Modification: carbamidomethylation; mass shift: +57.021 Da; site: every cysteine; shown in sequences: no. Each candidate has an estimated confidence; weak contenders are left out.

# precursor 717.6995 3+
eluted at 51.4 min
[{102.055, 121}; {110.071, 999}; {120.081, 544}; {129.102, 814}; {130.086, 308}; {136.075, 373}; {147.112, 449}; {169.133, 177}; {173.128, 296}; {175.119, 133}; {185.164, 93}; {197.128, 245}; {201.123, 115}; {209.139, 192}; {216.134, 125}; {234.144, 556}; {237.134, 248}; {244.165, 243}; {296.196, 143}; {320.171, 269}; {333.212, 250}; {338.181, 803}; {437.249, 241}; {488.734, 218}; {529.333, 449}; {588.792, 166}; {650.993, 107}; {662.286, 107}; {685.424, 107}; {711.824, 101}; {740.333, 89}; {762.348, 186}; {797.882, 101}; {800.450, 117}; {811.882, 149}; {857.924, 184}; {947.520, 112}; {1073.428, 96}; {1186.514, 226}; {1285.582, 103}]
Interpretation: SLHVLDTFD(-18.01)GHFDGVPVVSK [less likely]; or SLHVLD(-18.01)TFDGHFDGVPVVSK [less likely]; or SLHVLDT(-18.01)FDGHFDGVPVVSK [less likely]
Matched peaks under the best match:
110.07	H immonium
120.08	F immonium
129.10	y1-H2O
130.09	y1-NH3
147.11	y1
169.13	internal-VP-CO
173.13	a2
197.13	internal-VP
201.12	b2
209.14	internal-HV-CO
216.13	y2-H2O
234.14	y2
237.13	internal-HV
296.20	internal-VPV
320.17	b3-H2O
333.21	y3
338.18	b3
437.25	b4
529.33	y5
650.99	y18³⁺
685.42	y7
762.35	b14²⁺
800.45	y8
811.88	b15²⁺
857.92	y16²⁺
947.52	y9

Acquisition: Digested with trypsin. Acquisition instrument: Q Exactive HF-X.